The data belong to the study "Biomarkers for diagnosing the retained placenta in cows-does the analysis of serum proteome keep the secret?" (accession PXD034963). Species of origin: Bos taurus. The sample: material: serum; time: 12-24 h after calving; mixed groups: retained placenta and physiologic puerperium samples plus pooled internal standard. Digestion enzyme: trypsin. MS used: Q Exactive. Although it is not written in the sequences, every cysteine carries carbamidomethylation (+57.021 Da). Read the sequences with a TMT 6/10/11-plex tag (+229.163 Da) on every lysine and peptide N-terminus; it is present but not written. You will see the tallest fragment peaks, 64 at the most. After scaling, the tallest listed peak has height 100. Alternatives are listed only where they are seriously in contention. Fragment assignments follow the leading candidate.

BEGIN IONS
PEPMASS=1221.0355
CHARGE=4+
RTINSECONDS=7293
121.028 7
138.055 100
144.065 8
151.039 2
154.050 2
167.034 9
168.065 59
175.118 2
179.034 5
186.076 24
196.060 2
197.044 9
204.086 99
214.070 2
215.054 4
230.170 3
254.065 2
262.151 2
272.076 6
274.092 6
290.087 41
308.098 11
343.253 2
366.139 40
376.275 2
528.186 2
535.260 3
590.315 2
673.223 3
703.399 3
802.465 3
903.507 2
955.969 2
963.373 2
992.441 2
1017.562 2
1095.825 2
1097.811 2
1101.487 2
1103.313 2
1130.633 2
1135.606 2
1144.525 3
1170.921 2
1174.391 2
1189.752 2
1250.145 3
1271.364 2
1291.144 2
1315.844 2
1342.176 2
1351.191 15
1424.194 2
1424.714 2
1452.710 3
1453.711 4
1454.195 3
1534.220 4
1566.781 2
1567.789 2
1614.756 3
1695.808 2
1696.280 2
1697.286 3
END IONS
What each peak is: 175.118 y1 +R, 262.151 y2 +S, 535.260 y4 +SW, 343.253 b1 +L, 590.315 b3 +SC, 703.399 b4 +L, 802.465 b5 +V, 903.507 b6 +T, 1017.562 b7 +N, 1130.633 b8 +L, 1566.781 b12, 138.055 ox HexNAc fragment, 144.065 ox HexNAc fragment, 168.065 ox HexNAc-2H2O, 186.076 ox HexNAc-H2O, 204.086 ox HexNAc, 274.092 ox NeuAc-H2O, 290.087 ox NeuGc-H2O, 308.098 ox NeuGc, 366.139 ox HexHexNAc, 528.186 ox Hex2HexNAc, 1351.191 Y1 2+, 1452.710 Y2 2+, 1614.756 Y4 2+, 1695.808 Y5 2+, 230.170 whole tag, 1567.789 b12 isotope
Peptide matches:
- LSCLVTNLASYDGLN[Glycan:HexNAc4Hex6NeuAc1NeuGc1]ISWSR (confidence 90%)
Modifications: an N-glycan of composition HexNAc4Hex6NeuAc1NeuGc1 on N15
Calculated mass: 4880.1040 Da
Error: +1.8 ppm
Intensity explained: 80%
Cleavages seen: 11 of 19
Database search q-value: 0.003
Residues whose order the peaks leave open: S2-C3, A9-D12, G13-I16, S17-W18